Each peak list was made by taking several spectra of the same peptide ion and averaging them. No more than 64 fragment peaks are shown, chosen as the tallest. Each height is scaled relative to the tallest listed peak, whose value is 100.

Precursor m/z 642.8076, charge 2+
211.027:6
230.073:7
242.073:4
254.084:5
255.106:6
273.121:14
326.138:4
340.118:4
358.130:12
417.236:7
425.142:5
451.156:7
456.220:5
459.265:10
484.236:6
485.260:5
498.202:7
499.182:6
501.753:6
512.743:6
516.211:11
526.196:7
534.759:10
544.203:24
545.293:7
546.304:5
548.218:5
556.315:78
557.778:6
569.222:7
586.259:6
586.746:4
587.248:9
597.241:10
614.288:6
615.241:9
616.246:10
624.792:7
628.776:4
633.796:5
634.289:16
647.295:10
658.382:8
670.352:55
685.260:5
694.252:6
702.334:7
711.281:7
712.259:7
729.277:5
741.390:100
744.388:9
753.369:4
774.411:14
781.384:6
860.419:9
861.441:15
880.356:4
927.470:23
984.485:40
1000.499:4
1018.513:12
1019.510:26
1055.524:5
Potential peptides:
1. GDGAGWANPAAAAR: confident
Modifications: none | Theoretical neutral mass: 1283.6007 Da | Bonds covered: 8 of 13 | Order taken from the database: D2-G3, A10-R14
Peak labels: y5 at 459.265; y6 at 556.315; y7 at 670.352; y8 at 741.390; y9 at 927.470; y10 at 984.485; y11 at 1055.524; y13^2 at 614.288; b3 at 230.073; b5 at 358.130; b6 at 544.203; b7 at 615.241; b8 at 729.277; y10-NH3^2 at 484.236; b5-H2O at 340.118; b6-H2O at 526.196; b7-H2O at 597.241; b8-H2O at 711.281; b8-NH3 at 712.259; b10-NH3 at 880.356; a6 at 516.211; a7 at 587.248; prec-H2O^2 at 633.796; prec-NH3^2 at 634.289

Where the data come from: Taxon: Zea mays. Fragmentation method: CID.